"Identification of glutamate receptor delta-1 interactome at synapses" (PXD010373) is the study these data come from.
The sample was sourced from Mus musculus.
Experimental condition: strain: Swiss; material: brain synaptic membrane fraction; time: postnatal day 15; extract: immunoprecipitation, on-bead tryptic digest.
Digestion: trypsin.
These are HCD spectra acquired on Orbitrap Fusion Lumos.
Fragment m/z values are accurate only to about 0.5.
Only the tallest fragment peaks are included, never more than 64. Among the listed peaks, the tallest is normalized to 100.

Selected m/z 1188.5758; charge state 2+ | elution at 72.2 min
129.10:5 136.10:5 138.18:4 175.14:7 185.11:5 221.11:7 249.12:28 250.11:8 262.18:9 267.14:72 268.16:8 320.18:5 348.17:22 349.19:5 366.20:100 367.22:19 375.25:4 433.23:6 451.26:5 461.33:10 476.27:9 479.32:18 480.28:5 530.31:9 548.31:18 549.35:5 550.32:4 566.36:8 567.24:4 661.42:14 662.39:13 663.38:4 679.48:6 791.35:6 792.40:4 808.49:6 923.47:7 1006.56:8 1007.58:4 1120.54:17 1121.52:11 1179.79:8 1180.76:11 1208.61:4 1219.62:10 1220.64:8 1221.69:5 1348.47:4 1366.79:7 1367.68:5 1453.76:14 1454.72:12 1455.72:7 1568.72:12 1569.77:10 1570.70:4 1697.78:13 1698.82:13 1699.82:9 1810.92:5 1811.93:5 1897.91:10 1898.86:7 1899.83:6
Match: EHVISIEDSFVNSQEWTLSR, 99%
Calculated mass: 2375.1394 Da
Mass error: -1.0 ppm
Matched intensity: 82%
Protein match: Arf-GAP with GTPase, ANK repeat and PH domain-containing protein 3 (Agap3, Q8VHH5)
Species: Mus musculus
Residues whose order the peaks leave open: E1-H2, S13-Q14
Labelled peaks: y1 (175.14), b2-18 (249.12), y2 (262.18), b2 (267.14), b3-18 (348.17), b3 (366.20), b3 M+1 (367.22), y3 (375.25), a4 (451.26), b4-18 (461.33), y4 (476.27), b4 (479.32), b4 M+1 (480.28), b5-18 (548.31), b5-18 M+1 (549.35), b5 (566.36), b6-18 (661.42), y5 (662.39), y5 M+1 (663.38), b6 (679.48), y6 (791.35), y6 M+1 (792.40), b7 (808.49), b8 (923.47), y8 (1006.56), y8 M+1 (1007.58), y9 (1120.54), y9 M+1 (1121.52), precursor-18(2+) (1179.79), y10 (1219.62), y10 M+1 (1220.64), y11 (1366.79), y11 M+1 (1367.68), y12 (1453.76), y12 M+1 (1454.72), y13 (1568.72), y13 M+1 (1569.77), y14 (1697.78), y14 M+1 (1698.82), y15 (1810.92), y15 M+1 (1811.93), y16 (1897.91), y16 M+1 (1898.86)